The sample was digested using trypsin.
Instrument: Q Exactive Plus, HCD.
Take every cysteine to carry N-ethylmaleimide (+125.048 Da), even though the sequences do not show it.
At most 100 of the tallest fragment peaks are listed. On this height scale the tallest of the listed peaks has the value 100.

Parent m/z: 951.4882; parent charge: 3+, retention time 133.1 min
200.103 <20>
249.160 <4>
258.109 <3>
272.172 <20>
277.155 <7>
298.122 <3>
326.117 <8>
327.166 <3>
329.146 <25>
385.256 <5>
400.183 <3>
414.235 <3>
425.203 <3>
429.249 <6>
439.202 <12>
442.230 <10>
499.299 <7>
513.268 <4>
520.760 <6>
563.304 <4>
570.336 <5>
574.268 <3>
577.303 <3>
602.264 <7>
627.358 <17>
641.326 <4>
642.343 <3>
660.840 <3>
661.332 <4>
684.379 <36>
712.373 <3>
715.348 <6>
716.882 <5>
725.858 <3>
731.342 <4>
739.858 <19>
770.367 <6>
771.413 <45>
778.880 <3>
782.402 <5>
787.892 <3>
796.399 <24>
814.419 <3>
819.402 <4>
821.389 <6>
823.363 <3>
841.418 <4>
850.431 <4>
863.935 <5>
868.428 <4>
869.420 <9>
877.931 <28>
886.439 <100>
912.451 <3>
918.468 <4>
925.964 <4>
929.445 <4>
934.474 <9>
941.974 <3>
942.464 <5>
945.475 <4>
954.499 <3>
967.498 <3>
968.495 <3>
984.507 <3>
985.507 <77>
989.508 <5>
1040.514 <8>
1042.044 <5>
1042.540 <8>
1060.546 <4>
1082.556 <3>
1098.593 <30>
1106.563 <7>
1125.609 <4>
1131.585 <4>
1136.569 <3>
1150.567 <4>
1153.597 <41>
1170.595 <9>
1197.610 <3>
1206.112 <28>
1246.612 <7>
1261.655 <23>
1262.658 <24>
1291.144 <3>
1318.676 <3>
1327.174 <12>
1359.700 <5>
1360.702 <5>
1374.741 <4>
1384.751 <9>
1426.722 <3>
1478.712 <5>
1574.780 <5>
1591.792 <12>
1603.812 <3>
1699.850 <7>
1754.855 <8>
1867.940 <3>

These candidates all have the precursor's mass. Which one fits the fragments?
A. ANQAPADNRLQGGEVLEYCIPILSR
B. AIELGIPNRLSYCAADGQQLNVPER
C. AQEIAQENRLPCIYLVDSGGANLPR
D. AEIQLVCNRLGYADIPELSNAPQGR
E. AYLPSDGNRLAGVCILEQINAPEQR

Chosen: C (AQEIAQENRLPCIYLVDSGGANLPR). Match counts for b and y ions: 1 for A, 0 for B, 39 for C, 3 for D and 1 for E.

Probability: 99%
Labelled peaks: 886.439 y9, 985.507 y10, 771.413 y8, 1153.597 b10, 684.379 y7, 1098.593 y11, 877.931 b14^2, 1206.112 y21^2, 329.146 b3, 1262.658 y22^2, 796.399 b13^2, 1261.655 y12, 200.103 b2, 272.172 y2, 739.858 b12^2, 627.358 y6, 1591.792 b13, 1327.174 y23^2, 439.202 int. LPC, 442.230 b4, 934.474 b15^2, 1170.595 y20^2, 869.420 y9-17, 326.117 int. PC, 1042.540 y18^2 iso1, 1040.514 b9, 1754.855 b14, 1699.850 y15, 499.299 y4, 1106.563 y19^2, 277.155 int. IY, 602.264 int. PCIY, 715.348 int. PCIYL, 520.760 b9^2, 770.367 b7, 385.256 y3, 570.336 y5, 1478.712 b12, 1042.044 y18^2, 850.431 y15^2, 249.160 int. IY-28, 1125.609 a10, 731.342 b12-17^2, 513.268 b5, 868.428 y9-18, 641.326 b6, 1374.741 y13, 841.418 y15-18^2, 925.964 b15-17^2, 945.475 precursor-18^3, 1867.940 b15, 298.122 int. PC-28, 258.109 int. QE, 1136.569 b10-17, 968.495 y10-18 iso1, 1291.144 b23^2, 814.419 int. PCIYLV, 1426.722 precursor^2, 577.303 b10^2, 414.235 a4, 967.498 y10-18, 787.892 b13-17^2, 425.203 b4-17